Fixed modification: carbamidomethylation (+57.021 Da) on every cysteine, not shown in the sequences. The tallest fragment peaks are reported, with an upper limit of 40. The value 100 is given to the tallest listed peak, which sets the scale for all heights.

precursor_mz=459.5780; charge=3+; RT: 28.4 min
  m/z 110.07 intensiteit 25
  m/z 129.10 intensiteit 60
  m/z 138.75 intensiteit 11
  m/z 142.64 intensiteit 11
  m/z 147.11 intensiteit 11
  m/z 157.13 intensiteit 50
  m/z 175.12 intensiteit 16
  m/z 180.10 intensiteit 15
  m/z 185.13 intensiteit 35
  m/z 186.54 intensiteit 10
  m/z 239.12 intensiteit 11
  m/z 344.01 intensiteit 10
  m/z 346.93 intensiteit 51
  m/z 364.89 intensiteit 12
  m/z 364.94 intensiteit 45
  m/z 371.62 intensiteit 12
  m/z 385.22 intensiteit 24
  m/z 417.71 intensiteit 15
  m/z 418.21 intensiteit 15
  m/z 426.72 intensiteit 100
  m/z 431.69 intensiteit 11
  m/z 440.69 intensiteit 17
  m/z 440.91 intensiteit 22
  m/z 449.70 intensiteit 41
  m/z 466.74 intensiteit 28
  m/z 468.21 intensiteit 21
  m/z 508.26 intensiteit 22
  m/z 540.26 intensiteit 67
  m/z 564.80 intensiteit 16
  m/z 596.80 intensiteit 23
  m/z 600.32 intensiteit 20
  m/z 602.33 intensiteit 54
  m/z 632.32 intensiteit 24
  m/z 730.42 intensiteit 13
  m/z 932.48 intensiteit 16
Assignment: IAIM(ox)SDKPQTTR
Probability correct: 99%
Mods: oxidation on M4 | Calculated monoisotopic mass: 1375.7130 Da | Precursor mass error: -0.6 ppm | Intensity explained: 41% | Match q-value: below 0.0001 | Measured neutral mass: 1375.712 Da
Fragment matches:
* 540.26 = y9(2+)
* 602.33 = y5
* 157.13 = a2
* 185.13 = b2
* 466.74 = y8(2+)
* 632.32 = y11(2+)
* 596.80 = y10(2+)
* 508.26 = y9-CH4SO(2+)
* 600.32 = y11-CH4SO(2+)
* 932.48 = y8
* 564.80 = y10-CH4SO(2+)
* 175.12 = y1
* 730.42 = y6

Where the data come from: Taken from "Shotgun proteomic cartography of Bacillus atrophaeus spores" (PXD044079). Species of origin: Bacillus atrophaeus ATCC 9372. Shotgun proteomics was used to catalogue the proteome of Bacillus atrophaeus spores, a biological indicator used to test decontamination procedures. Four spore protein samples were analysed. Conditions of this sample: strain: ATCC 9372; material: spores; extract: SDS-PAGE single band, trypsin digest. The digest was prepared with trypsin. Recorded on Q Exactive HF.